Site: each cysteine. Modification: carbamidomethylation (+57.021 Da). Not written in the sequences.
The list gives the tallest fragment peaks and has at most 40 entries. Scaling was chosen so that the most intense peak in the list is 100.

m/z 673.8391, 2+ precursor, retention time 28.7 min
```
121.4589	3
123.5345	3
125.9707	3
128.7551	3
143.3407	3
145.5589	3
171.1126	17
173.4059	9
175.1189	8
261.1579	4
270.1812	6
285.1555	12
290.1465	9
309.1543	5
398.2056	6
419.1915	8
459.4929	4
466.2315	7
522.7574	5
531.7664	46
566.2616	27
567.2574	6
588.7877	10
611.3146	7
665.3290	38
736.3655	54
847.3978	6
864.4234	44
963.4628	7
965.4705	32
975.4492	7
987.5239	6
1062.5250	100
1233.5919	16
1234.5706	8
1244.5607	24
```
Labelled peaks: 175.1189 -> y1+ +R; 290.1465 -> y2+ +D; 419.1915 -> y3+ +E; 566.2616 -> y4+ +F; 665.3290 -> y5+ +V; 736.3655 -> y6+ +A; 864.4234 -> y7+ +Q; 965.4705 -> y8+ +T; 1062.5250 -> y9+ +P; 531.7664 -> y9++; 588.7877 -> y10++ +N; 1233.5919 -> y11+ +G; 171.1126 -> b2+ +LG; 285.1555 -> b3+ +N; 611.3146 -> b6+ +PTQ; 847.3978 -> y7-NH3+; 522.7574 -> y9-H2O++; 466.2315 -> b5-NH3+; 398.2056 -> int. PTQA
What it could be:
1. LGNPTQAVFEDR: firm, 99%
Molecular formula: C58H91N17O20
Calculated mass: 1345.6626 Da
Error: +0.8 ppm
Share of listed intensity explained: 81%
Bond coverage: 11 of 11
Protein: Methionine gamma-lyase (mdeA, A0A0D8FTR6)
Neutral mass: 1345.664 Da

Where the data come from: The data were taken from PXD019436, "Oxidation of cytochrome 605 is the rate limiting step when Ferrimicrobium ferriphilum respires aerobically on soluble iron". Sample origin: Ferrimicrobium acidiphilum DSM 19497. Conditions of this sample: strain: DSM 19497; material: cells. Peptides were generated by digestion with trypsin. Spectra were acquired by HCD fragmentation; the instrument was Orbitrap Fusion.